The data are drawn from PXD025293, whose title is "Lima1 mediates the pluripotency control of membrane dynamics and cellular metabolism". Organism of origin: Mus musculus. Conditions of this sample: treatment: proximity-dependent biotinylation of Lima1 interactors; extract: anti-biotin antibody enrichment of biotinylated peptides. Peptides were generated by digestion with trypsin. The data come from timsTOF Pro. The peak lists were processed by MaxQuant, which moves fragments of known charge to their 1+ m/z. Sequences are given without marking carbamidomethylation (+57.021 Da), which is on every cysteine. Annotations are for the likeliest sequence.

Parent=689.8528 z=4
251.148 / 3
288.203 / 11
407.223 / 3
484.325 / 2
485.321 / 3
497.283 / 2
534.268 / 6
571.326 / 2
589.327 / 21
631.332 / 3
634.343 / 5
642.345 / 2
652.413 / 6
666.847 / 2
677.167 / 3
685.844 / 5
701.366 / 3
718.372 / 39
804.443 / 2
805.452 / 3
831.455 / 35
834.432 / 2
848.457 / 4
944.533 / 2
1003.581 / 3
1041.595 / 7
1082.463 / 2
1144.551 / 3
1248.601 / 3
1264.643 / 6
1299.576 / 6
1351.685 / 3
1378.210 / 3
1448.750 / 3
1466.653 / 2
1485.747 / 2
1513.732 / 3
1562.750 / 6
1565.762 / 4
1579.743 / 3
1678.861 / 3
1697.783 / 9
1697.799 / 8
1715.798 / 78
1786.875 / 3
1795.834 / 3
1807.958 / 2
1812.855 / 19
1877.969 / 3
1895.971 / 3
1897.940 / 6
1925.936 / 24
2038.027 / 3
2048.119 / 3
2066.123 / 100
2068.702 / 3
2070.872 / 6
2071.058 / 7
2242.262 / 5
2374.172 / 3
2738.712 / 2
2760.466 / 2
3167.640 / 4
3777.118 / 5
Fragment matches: {"1715.798": "b15", "718.372": "y6", "831.455": "y7", "1925.936": "b17", "589.327": "y5", "1812.855": "b16", "288.203": "y2", "1697.799": "b15-H2O", "1041.595": "y9", "534.268": "b14³⁺", "1897.940": "a17", "634.343": "b5", "407.223": "y7-H2O²⁺", "251.148": "b2", "1513.732": "b13", "1795.834": "b16-NH3", "497.283": "b4", "666.847": "b12-H2O²⁺", "804.443": "b7", "1485.747": "a13", "571.326": "y5-H2O", "944.533": "y8"}
Top candidate: HLFVHIGHANHSYSDPLLESVDIR
Est. probability: 0.99
Next best: none
Chemical formula: C124H186N36O36
Calculated monoisotopic mass: 2755.3830 Da
Bond coverage: 12 of 23
Protein match: Transcriptional enhancer factor TEF-1 (Tead1, P30051)
Protein positions: 237-260
Organism: Mus musculus
Neutral mass: 2755.382 Da